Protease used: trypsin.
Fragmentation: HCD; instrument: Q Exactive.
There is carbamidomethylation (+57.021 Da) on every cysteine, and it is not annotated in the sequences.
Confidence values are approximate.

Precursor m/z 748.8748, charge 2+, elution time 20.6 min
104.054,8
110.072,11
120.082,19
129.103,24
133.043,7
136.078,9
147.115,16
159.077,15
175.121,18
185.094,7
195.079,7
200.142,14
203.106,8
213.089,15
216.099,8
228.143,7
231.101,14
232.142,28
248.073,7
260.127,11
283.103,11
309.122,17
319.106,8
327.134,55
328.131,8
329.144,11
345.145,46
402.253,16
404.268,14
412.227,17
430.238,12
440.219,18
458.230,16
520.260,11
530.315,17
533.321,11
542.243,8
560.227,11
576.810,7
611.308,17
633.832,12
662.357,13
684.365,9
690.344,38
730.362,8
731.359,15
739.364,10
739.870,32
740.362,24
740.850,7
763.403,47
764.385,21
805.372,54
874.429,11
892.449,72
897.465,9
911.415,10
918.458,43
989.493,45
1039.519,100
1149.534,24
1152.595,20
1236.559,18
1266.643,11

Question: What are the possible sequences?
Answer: ETNLFETEETRK [0.99]

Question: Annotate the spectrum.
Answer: y8 1039.52; y7 892.45; b3-H2O 327.13; y6 763.40; b3 345.15; precursor-H2O^2 739.87; precursor-NH3^2 740.36; y1-H2O 129.10; y9 1152.60; Imm-F 120.08; b4-H2O 440.22; y1 147.12; b4 458.23; b2-H2O 213.09; y3 404.27; b2 231.10; y5 662.36; a4 430.24; y10^2 633.83; y10 1266.64; y7-H2O 874.43; y8^2 520.26; int(TN) 216.10; a2 203.11; y9^2 576.81

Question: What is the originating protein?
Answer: Lysine--tRNA ligase (KARS1, Q15046), residues 410 to 421.

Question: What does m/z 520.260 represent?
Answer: The ion at m/z 520.260 is y8^2, corresponding to the last 8 residues (FETEETRK), charge 2+.

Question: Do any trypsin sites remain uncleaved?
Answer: The enzyme failed to cut after R11, giving a count of 1.

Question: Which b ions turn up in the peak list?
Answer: b2, b3 and b4.